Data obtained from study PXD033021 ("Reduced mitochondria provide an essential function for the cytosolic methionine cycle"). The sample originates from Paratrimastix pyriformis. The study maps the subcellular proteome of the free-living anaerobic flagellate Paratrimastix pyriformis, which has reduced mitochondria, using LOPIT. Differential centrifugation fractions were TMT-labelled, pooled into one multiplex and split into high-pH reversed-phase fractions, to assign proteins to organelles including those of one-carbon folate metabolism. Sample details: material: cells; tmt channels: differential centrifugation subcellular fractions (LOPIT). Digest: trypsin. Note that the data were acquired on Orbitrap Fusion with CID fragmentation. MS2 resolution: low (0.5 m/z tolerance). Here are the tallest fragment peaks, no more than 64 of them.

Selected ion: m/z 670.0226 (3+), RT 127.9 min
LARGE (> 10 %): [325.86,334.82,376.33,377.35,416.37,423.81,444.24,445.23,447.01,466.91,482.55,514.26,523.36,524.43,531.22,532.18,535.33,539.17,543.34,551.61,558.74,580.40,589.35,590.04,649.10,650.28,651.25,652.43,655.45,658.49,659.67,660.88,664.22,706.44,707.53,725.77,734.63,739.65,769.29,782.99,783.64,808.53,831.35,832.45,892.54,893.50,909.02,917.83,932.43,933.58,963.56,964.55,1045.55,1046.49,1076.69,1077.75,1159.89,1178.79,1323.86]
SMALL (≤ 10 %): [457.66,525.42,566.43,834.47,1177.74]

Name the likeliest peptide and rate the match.
[+229.1629]-SLLYWALTYHSPGDR
Match confidence: high

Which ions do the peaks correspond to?
334.82 → y6^2
416.37 → y7^2
444.24 → y4
445.23 → y4 M+1
466.91 → y8^2
514.26 → y5-17 or y9-18^2
523.36 → y9^2
531.22 → y5
532.18 → y5 M+1
539.17 → b7^2
543.34 → b3
558.74 → y10^2
580.40 → b8-18^2
589.35 → b8^2
650.28 → y6-18
664.22 → p-18^3
706.44 → b4
707.53 → b4 M+1
739.65 → b10^2
782.99 → b11^2
831.35 → y7
892.54 → b5
893.50 → b5 M+1
917.83 → b14^2
932.43 → y8
933.58 → y8 M+1
963.56 → b6
1045.55 → y9
1076.69 → b7
1077.75 → b7 M+1
1177.74 → b8

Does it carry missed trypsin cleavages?
Zero missed sites.